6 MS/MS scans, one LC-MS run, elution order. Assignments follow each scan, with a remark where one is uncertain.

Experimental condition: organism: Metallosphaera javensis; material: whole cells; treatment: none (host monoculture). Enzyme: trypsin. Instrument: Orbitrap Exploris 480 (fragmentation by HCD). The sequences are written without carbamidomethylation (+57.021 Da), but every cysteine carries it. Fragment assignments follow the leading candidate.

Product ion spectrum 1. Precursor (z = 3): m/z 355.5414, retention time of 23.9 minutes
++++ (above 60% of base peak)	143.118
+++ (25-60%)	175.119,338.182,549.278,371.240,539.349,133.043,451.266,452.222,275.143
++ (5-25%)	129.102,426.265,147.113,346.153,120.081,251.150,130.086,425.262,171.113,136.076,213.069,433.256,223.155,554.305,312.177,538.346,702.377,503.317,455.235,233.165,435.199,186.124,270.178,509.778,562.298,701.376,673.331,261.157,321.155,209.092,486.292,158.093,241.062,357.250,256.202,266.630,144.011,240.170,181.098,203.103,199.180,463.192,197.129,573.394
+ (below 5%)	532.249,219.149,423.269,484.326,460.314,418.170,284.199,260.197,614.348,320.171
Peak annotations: 175.12 = y1 +R, 338.18 = y2 +Y, 451.27 = y3 +L, 256.20 = b2 +K[Methyl]L, 357.25 = b3 +T, 486.29 = b4 +E, 614.35 = b5 +Q, 158.09 = y1-NH3, 320.17 = y2-H2O, 321.16 = y2-NH3, 433.26 = y3-H2O, 562.30 = y4-NH3, 136.08 = imm. Y
Rank 1: K[Methyl]LTEQLYR
Estimated probability: 0.90
Modified residues: methylation on K1
Share of listed intensity explained: 22%

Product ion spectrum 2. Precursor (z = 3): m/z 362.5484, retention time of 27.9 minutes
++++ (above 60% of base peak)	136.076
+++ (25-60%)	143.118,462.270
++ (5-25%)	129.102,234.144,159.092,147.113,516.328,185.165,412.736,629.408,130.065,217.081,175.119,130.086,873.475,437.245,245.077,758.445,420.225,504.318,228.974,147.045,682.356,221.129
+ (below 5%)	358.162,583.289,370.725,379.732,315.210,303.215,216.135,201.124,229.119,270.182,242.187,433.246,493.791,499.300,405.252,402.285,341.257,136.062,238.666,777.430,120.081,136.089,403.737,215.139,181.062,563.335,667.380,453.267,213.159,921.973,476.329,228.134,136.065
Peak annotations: no assignments
Rank 1: none found

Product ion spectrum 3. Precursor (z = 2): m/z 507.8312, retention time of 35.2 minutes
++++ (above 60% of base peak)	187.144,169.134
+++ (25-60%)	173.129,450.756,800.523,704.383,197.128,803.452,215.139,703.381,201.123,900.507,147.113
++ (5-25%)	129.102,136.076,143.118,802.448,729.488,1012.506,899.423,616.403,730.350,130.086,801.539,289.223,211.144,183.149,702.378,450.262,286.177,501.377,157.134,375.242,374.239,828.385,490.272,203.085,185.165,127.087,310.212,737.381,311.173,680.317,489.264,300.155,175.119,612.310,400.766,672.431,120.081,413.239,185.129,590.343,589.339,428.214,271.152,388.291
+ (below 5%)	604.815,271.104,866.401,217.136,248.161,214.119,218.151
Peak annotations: 147.11 = y1 +K, 289.22 = y2 +K[Methyl], 388.29 = y3 +V, 501.38 = y4 +I, 616.40 = y5 +D, 729.49 = y6 +L, 800.52 = y7 +A, 400.77 = y7^2+, 215.14 = b2 +TL, 286.18 = b3 +A, 129.10 = y1-H2O, 130.09 = y1-NH3, 197.13 = b2-H2O, 187.14 = a2, 300.16 = int. ALD, 413.24 = int. LALD
Rank 1: TLALDIVK[Methyl]K
Estimated probability: 0.90
Modified residues: methylation on K8
Share of listed intensity explained: 35%

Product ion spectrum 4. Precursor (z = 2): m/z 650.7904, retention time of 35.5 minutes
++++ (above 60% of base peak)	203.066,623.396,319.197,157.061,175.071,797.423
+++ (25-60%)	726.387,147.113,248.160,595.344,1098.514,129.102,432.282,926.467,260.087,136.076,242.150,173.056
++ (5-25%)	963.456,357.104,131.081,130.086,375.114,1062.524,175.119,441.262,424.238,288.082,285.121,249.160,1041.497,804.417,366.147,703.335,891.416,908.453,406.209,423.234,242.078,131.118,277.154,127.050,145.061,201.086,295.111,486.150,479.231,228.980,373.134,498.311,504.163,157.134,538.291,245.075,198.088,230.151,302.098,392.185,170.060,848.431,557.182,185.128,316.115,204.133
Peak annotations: 147.11 = y1 +K, 248.16 = y2 +T, 319.20 = y3 +A, 432.28 = y4 +I, 595.34 = y5 +Y, 726.39 = y6 +M, 797.42 = y7 +A, 926.47 = y8 +E, 1041.50 = y9 +D, 1098.51 = y10 +G, 203.07 = b2 +SN[Deamidated], 260.09 = b3 +G, 375.11 = b4 +D, 129.10 = y1-H2O, 130.09 = y1-NH3, 230.15 = y2-H2O, 908.45 = y8-H2O, 242.08 = b3-H2O, 357.10 = b4-H2O, 486.15 = b5-H2O, 557.18 = b6-H2O, 175.07 = a2, 145.06 = int. N[Deamidated]G-CO, 157.13 = int. IA-CO, 173.06 = int. N[Deamidated]G, 185.13 = int. IA, 201.09 = int. EA, 245.08 = int. DE, 249.16 = int. YI-CO, 277.15 = int. YI, 288.08 = int. N[Deamidated]GD, 295.11 = int. MY, 302.10 = int. GDE, 316.12 = int. DEA, 366.15 = int. AMY, 373.13 = int. GDEA, 479.23 = int. AMYI, 136.08 = imm. Y
Rank 1: SN[Deamidated]GDEAMYIATK
Estimated probability: 0.95
Modified residues: deamidation on N2
Share of listed intensity explained: 67%

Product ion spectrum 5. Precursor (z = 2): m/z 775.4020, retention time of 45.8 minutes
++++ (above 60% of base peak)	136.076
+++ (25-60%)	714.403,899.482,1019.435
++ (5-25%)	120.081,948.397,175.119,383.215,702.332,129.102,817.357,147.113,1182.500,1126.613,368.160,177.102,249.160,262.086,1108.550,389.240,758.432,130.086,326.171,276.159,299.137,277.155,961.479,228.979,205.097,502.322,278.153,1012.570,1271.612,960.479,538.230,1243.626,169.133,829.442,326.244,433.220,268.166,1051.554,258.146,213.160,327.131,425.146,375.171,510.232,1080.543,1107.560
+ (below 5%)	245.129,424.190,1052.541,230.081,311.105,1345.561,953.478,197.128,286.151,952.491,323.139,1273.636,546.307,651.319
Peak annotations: no assignments
Rank 1: unidentified

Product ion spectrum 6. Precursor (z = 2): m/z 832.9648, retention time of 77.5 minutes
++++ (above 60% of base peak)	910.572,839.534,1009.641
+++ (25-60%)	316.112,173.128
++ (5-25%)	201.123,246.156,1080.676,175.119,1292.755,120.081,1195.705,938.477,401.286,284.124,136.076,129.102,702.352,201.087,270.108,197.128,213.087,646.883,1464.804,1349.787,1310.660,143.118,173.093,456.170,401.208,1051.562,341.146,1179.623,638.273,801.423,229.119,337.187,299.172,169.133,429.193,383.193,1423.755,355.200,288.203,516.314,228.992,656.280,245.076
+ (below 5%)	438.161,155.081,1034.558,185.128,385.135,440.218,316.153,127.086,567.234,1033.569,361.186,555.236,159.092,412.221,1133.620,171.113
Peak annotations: 175.12 = y1 +R, 288.20 = y2 +I, 401.29 = y3 +L, 516.31 = y4 +D, 839.53 = y7 +PLL, 910.57 = y8 +A, 1009.64 = y9 +V, 1080.68 = y10 +A, 1195.71 = y11 +N[Deamidated], 1292.76 = y12 +P, 646.88 = y12^2+, 1349.79 = y13 +G, 1464.80 = y14 +D, 201.12 = b2 +SL, 316.15 = b3 +D, 638.27 = b7-H2O, 173.13 = a2, 127.09 = int. GP-CO, 143.12 = int. AV-CO, 155.08 = int. GP, 171.11 = int. AV, 213.09 = int. PN[Deamidated], 229.12 = int. LD, 270.11 = int. DGP, 284.12 = int. PN[Deamidated]A, 341.15 = int. GPN[Deamidated]A, 383.19 = int. LDGP, 385.14 = int. DGPN[Deamidated]
Rank 1: SLDGPN[Deamidated]AVAPLLDLIR
Estimated probability: 0.99
Modified residues: deamidation on N6
Share of listed intensity explained: 64%